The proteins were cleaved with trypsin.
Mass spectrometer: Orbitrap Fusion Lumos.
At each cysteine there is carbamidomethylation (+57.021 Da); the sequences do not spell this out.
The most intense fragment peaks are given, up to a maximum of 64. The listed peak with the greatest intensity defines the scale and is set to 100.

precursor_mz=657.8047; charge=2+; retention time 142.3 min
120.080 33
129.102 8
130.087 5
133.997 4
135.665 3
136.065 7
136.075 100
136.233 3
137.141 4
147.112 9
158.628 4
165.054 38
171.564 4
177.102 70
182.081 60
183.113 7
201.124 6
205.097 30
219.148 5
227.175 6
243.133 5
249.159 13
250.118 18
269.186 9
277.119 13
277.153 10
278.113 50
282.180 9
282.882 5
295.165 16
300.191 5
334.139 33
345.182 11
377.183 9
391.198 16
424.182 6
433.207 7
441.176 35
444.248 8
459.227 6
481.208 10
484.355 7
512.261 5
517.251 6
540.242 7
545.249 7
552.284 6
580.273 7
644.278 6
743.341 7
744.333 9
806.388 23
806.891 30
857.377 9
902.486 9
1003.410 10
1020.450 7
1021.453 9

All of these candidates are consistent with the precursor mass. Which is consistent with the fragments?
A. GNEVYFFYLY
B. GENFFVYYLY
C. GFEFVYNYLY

Candidate C. Series b and y, matched ions: 4 for A, 4 for B and 9 for C.

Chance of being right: 0.99
Explained peaks:
| m/z | ion |
|---|---|
| 182.081 | y(1) |
| 295.165 | y(2) |
| 205.097 | b(2) |
| 334.139 | b(3) |
| 481.208 | b(4) |
| 580.273 | b(5) |
| 743.341 | b(6) |
| 857.377 | b(7) |
| 1020.450 | b(8) |
| 277.153 | y(2)-H2O |
| 1003.410 | b(8)-NH3 |
| 177.102 | a(2) |
| 552.284 | a(5) |
| 250.118 | internal-YN-CO |
| 277.119 | internal-FE |
| 278.113 | internal-YN |
| 377.183 | internal-VYN |
| 391.198 | internal-NYL |
| 441.176 | internal-YNY |
| 540.242 | internal-VYNY |
| 120.080 | imm(F) |
| 136.075 | imm(Y) |
| 1021.453 | b(8) iso1 |